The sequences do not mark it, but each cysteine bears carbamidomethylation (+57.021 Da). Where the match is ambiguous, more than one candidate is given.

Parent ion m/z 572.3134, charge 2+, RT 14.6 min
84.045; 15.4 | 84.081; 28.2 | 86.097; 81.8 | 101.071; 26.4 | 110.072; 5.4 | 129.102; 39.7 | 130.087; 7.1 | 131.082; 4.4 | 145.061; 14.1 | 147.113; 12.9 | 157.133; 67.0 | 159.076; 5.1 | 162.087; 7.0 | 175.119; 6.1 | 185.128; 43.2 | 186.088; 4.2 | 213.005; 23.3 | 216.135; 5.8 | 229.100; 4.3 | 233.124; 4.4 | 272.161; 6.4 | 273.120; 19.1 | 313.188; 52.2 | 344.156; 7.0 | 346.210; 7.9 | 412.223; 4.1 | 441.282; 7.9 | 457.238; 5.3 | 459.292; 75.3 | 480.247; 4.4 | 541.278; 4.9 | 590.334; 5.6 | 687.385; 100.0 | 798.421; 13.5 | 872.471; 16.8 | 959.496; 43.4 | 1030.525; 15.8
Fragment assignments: 84.05 -> immonium Q-NH3 | 84.08 -> immonium K-NH3 | 86.10 -> immonium L/I | 101.07 -> immonium Q | 129.10 -> y1-H2O | 130.09 -> y1-NH3 | 131.08 -> internal AS-CO | 145.06 -> internal SG | 147.11 -> y1 | 157.13 -> a2 | 159.08 -> internal AS | 185.13 -> b2 | 186.09 -> internal GQ | 216.14 -> internal SK | 229.10 -> internal PM | 272.16 -> b3 | 273.12 -> internal SGQ | 313.19 -> internal PSK | 344.16 -> internal ASGQ | 441.28 -> y4-H2O | 457.24 -> b5 | 459.29 -> y4 | 480.25 -> y9 2+ | 541.28 -> internal PMPSK | 590.33 -> y5 | 687.39 -> y6 | 798.42 -> y7-NH3 | 872.47 -> y8 | 959.50 -> y9 | 1030.53 -> y10
Candidate: LASGQPMPSKK
Confidence: 99%
Competing matches: none in contention
Error: +0.4 ppm | Protein match: Septin (DPMN_013762, A0A9D4N610) | Organism: Dreissena polymorpha | Neutral mass: 1142.612 Da

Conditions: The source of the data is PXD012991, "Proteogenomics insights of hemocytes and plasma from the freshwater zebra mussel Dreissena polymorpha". Derived from Dreissena polymorpha. The peptides result from digestion with trypsin. The mass spectrometer used for acquisition was Q Exactive.